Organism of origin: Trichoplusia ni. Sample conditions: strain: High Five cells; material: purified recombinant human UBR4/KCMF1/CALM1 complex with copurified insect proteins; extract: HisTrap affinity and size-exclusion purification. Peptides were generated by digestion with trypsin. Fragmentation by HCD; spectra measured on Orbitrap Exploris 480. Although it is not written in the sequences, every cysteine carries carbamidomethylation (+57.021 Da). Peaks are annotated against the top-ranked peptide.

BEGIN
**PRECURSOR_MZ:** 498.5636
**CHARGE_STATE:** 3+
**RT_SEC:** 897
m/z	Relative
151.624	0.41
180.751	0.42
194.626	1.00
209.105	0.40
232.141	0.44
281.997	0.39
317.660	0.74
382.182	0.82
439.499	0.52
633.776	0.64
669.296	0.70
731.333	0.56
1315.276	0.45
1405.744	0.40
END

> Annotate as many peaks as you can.
y2 +GR 232.141, y3²⁺ +R 194.626, y5²⁺ +MD 317.660, y6²⁺ +E 382.182, y11²⁺ 633.776, y12²⁺ +A 669.296, b7 731.333

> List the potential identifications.
RASEATDEMDRGR - 0.99

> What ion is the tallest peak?
The peak at m/z 194.626 is the ion y3²⁺, which here means the last 3 residues (RGR), charge 2+.

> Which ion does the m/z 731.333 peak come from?
m/z 731.333 is b7: the first 7 residues (RASEATD), charge 1+.

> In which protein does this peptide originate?
Ubiquitin carboxyl-terminal hydrolase (LOC113501537, A0A7E5WEC8), residues 771 to 783 (not unique: other genes encoding it, 1).

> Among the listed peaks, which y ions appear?
y2, y3, y5, y6, y11 and y12.